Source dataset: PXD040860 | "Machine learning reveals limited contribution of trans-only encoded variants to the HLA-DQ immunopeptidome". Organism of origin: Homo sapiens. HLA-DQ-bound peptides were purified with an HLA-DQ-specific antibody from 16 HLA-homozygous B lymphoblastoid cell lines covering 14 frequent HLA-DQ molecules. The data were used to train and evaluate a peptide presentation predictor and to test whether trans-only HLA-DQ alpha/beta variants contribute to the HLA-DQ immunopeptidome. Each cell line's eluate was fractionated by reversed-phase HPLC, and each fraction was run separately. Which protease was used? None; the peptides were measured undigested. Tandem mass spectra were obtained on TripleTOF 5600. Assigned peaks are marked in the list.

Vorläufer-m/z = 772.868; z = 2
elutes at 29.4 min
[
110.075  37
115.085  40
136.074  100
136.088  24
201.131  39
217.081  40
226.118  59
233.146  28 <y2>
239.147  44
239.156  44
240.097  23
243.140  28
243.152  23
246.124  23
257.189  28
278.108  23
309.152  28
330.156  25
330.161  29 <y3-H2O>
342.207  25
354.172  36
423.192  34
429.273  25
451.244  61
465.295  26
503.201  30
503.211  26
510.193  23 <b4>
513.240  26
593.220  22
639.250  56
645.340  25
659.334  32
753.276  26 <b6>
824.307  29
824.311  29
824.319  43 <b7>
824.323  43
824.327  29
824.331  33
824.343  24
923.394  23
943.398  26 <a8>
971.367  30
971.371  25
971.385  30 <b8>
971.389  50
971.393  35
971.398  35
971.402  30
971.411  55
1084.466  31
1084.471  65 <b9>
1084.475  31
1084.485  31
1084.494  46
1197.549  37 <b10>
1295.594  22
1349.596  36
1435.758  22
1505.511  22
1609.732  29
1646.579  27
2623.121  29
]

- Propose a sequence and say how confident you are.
  HNEEENAFILDTL (confidence 0.99)

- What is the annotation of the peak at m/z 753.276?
  For m/z 753.276, the assignment is b6: the first 6 residues (HNEEEN), charge 1+.

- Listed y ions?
  y2.

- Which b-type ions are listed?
  b4, b6, b7, b8, b9 and b10.